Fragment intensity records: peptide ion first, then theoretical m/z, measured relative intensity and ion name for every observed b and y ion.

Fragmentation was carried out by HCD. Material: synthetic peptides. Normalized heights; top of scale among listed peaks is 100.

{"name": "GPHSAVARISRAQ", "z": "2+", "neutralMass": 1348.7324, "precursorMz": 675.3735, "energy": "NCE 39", "ions": [[147.076, 20, "y1+"], [155.081, 27, "b2+"], [218.114, 14, "y2+"], [292.140, 100, "b3+"], [374.215, 7, "y3+"], [379.172, 30, "b4+"], [450.210, 25, "b5+"], [461.247, 16, "y4+"], [486.291, 9, "y9++"], [529.807, 18, "y10++"], [549.278, 21, "b6+"], [566.820, 77, "b11++"], [574.331, 27, "y5+"], [598.336, 23, "y11++"], [602.339, 27, "b12++"], [620.315, 11, "b7+"], [646.863, 16, "y12++"], [776.416, 12, "b8+"], [801.469, 7, "y7+"], [900.537, 7, "y8+"], [971.574, 7, "y9+"], [976.532, 5, "b10+"], [1058.607, 20, "y10+"], [1195.665, 9, "y11+"]]}

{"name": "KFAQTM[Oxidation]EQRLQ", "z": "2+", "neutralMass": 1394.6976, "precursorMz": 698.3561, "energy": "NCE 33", "ions": [[147.076, 50, "y1+"], [260.160, 21, "y2+"], [276.171, 71, "b2+"], [347.208, 46, "b3+"], [416.262, 39, "y3+"], [475.266, 14, "b4+"], [544.320, 86, "y4+"], [560.774, 7, "y9++"], [568.779, 54, "b9++"], [576.314, 11, "b5+"], [625.322, 39, "b10++"], [673.363, 50, "y5+"], [820.398, 39, "y6+"], [852.392, 11, "b7+"], [921.446, 82, "y7+"], [980.451, 4, "b8+"], [1049.504, 43, "y8+"], [1120.542, 100, "y9+"], [1267.610, 46, "y10+"]]}

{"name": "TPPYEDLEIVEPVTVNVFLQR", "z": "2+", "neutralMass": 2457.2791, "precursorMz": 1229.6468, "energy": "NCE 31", "ions": [[175.119, 6, "y1+"], [199.108, 17, "b2+"], [296.160, 7, "b3+"], [303.178, 4, "y2+"], [416.262, 3, "y3+"], [459.224, 8, "b4+"], [563.330, 8, "y4+"], [588.266, 10, "b5+"], [662.398, 3, "y5+"], [703.293, 9, "b6+"], [776.441, 12, "y6+"], [816.377, 13, "b7+"], [875.510, 5, "y7+"], [945.420, 25, "b8+"], [976.557, 12, "y8+"], [1058.504, 20, "b9+"], [1075.626, 3, "y9+"], [1157.573, 9, "b10+"], [1172.679, 100, "y10+"], [1179.123, 25, "y20++"], [1286.615, 6, "b11+"], [1301.721, 54, "y11+"], [1400.790, 55, "y12+"], [1513.874, 27, "y13+"], [1642.916, 16, "y14+"], [1756.000, 7, "y15+"], [1871.027, 7, "y16+"]]}

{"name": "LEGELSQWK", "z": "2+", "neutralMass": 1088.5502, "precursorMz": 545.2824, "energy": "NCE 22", "ions": [[147.113, 3, "y1+"], [243.134, 78, "b2+"], [300.155, 7, "b3+"], [333.192, 7, "y2+"], [429.198, 10, "b4+"], [461.251, 3, "y3+"], [488.740, 5, "y8++"], [542.282, 3, "b5+"], [548.283, 19, "y4+"], [661.367, 17, "y5+"], [790.409, 3, "y6+"], [847.431, 100, "y7+"], [976.473, 16, "y8+"]]}

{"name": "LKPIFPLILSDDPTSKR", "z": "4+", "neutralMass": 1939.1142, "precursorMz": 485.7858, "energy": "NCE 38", "ions": [[175.119, 16, "y1+"], [242.186, 5, "b2+"], [294.677, 29, "y5++"], [303.214, 3, "y2+"], [339.239, 7, "b3+"], [348.726, 7, "b6++"], [352.190, 9, "y6++"], [390.246, 10, "y3+"], [409.704, 4, "y7++"], [452.323, 3, "b4+"], [453.220, 16, "y8++"], [491.294, 18, "y4+"], [509.762, 12, "y9++"], [566.304, 3, "y10++"], [588.346, 100, "y5+"], [589.341, 28, "b16+++"], [599.392, 9, "b5+"], [696.444, 5, "b6+"], [703.373, 15, "y6+"], [809.528, 7, "b7+"], [818.400, 12, "y7+"], [905.432, 33, "y8+"], [922.612, 1, "b8+"], [1018.516, 12, "y9+"], [1131.600, 3, "y10+"]]}

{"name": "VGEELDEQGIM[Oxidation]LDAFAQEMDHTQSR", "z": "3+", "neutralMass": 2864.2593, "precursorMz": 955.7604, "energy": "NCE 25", "ions": [[157.097, 9, "b2+"], [175.119, 5, "y1+"], [262.151, 2, "y2+"], [286.140, 18, "b3+"], [314.662, 5, "y5++"], [372.175, 5, "y6++"], [390.210, 5, "y3+"], [415.182, 32, "b4+"], [491.257, 7, "y4+"], [528.266, 23, "b5+"], [566.246, 5, "y9++"], [601.765, 11, "y10++"], [628.316, 9, "y5+"], [643.293, 18, "b6+"], [675.299, 5, "y11++"], [710.817, 9, "y12++"], [743.343, 7, "y6+"], [768.331, 9, "y13++"], [772.336, 14, "b7+"], [824.873, 14, "y14++"], [874.384, 7, "y7+"], [898.391, 43, "y15++"], [900.395, 20, "b8+"], [954.933, 14, "y16++"], [957.416, 5, "b9+"], [983.443, 100, "y17++"], [1003.426, 9, "y8+"], [1047.473, 36, "y18++"], [1070.500, 7, "b10+"], [1111.994, 34, "y19++"], [1131.485, 9, "y9+"], [1169.507, 82, "y20++"], [1202.522, 9, "y10+"], [1217.535, 7, "b11+"], [1226.049, 36, "y21++"], [1290.571, 11, "y22++"], [1349.590, 5, "y11+"], [1383.603, 5, "y24++"], [1420.627, 5, "y12+"], [1535.654, 2, "y13+"]]}

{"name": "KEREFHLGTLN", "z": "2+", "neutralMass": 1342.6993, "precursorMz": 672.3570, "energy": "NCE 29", "ions": [[133.061, 39, "y1+"], [246.145, 28, "y2+"], [404.214, 6, "y4+"], [414.212, 11, "b6++"], [470.754, 22, "b7++"], [499.264, 28, "b8++"], [517.298, 11, "y5+"], [543.289, 11, "b4+"], [549.788, 100, "b9++"], [606.330, 89, "b10++"], [654.357, 17, "y6+"], [690.357, 6, "b5+"], [827.416, 33, "b6+"], [940.500, 28, "b7+"], [1215.612, 11, "y10+"]]}

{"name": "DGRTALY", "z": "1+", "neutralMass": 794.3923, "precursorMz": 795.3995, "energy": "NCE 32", "ions": [[173.056, 3, "b2+"], [182.081, 3, "y1+"], [295.165, 4, "y2+"], [329.157, 20, "b3+"], [430.204, 7, "b4+"], [501.242, 4, "b5+"], [614.326, 24, "b6+"], [623.351, 4, "y5+"], [680.373, 100, "y6+"]]}

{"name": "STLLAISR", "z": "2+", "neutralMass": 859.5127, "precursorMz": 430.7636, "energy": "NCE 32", "ions": [[175.119, 25, "y1+"], [189.087, 22, "b2+"], [262.151, 10, "y2+"], [302.171, 5, "b3+"], [375.235, 25, "y3+"], [415.255, 2, "b4+"], [446.272, 100, "y4+"], [559.356, 99, "y5+"], [672.440, 63, "y6+"], [773.488, 2, "y7+"]]}

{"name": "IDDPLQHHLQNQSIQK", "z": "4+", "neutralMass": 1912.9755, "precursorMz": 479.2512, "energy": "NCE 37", "ions": [[147.113, 100, "y1+"], [229.118, 32, "b2+"], [275.171, 61, "y2+"], [344.145, 22, "b3+"], [388.255, 22, "y3+"], [441.198, 20, "b4+"], [475.287, 61, "y4+"], [478.733, 11, "b8++"], [479.769, 16, "y8++"], [524.286, 24, "y13+++"], [535.275, 16, "b9++"], [548.299, 28, "y9++"], [599.304, 17, "b10++"], [603.346, 7, "y5+"], [616.828, 26, "y10++"], [656.326, 7, "b11++"], [682.341, 7, "b6+"], [717.389, 30, "y6+"], [737.400, 18, "y12++"], [785.926, 8, "y13++"], [845.448, 25, "y7+"], [956.458, 20, "b8+"], [958.532, 32, "y8+"], [1069.542, 9, "b9+"], [1095.591, 33, "y9+"]]}

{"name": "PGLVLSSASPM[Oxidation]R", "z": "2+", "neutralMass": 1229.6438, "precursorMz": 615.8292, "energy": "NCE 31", "ions": [[155.081, 44, "b2+"], [175.119, 3, "y1+"], [268.166, 100, "b3+"], [367.234, 62, "b4+"], [419.207, 8, "y3+"], [480.318, 17, "b5+"], [506.239, 11, "y4+"], [567.350, 6, "b6+"], [577.276, 12, "y5+"], [664.308, 24, "y6+"], [751.340, 77, "y7+"], [812.451, 2, "b9+"], [864.424, 69, "y8+"], [963.493, 22, "y9+"], [1076.577, 4, "y10+"], [1133.598, 11, "y11+"]]}

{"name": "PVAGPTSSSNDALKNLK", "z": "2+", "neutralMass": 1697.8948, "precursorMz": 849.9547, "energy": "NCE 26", "ions": [[147.113, 1, "y1+"], [197.128, 15, "b2+"], [260.197, 4, "y2+"], [268.166, 16, "b3+"], [325.187, 15, "b4+"], [374.240, 14, "y3+"], [502.335, 8, "y4+"], [523.287, 4, "b6+"], [610.320, 5, "b7+"], [615.419, 5, "y5+"], [686.456, 13, "y6+"], [687.865, 20, "y13++"], [697.352, 2, "b8+"], [716.376, 39, "y14++"], [720.360, 9, "b15++"], [751.894, 100, "y15++"], [776.902, 14, "b16++"], [801.428, 13, "y16++"], [915.526, 2, "y8+"], [1002.558, 6, "y9+"], [1013.453, 10, "b11+"], [1089.590, 13, "y10+"], [1176.622, 10, "y11+"], [1197.575, 8, "b13+"], [1277.670, 4, "y12+"], [1325.670, 6, "b14+"], [1374.722, 21, "y13+"], [1431.744, 12, "y14+"], [1502.781, 9, "y15+"]]}